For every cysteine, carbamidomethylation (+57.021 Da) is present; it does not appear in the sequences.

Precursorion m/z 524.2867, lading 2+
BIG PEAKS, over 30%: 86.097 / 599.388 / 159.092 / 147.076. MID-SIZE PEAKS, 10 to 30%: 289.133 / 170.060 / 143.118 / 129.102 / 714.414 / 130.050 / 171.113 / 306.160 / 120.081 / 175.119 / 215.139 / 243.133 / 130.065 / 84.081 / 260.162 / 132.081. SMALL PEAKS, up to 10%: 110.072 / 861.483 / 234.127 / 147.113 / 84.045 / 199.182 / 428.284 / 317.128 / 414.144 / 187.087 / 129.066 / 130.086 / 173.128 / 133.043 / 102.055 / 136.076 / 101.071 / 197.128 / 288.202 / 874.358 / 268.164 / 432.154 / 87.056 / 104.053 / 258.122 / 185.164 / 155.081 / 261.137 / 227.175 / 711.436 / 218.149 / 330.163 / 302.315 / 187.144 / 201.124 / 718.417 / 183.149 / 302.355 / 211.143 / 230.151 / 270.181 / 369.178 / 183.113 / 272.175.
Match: WFDPTILR (firm)
Modified residues: none; Molecular formula: C51H74N12O12; Calculated mass: 1046.5549 Da; Precursor mass error: +3.7 ppm; Intensity explained: 38%; Backbone bonds with an ion: 5 of 7; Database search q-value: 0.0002
Fragment annotation: 175.119: y1; 288.202: y2; 599.388: y5; 714.414: y6; 861.483: y7; 306.160: a2; 86.097: immonium L/I; 120.081: immonium F; 159.092: immonium W

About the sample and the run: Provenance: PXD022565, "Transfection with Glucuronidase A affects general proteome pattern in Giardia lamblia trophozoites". The sample was prepared from Giardia duodenalis assemblage B. Recorded for this sample: strain: WBC6; material: trophozoites; genotype: wild type (untransfected); medium: modified TYI-S-33. Proteolysis: trypsin. Instrument = Q Exactive HF; fragmentation = HCD.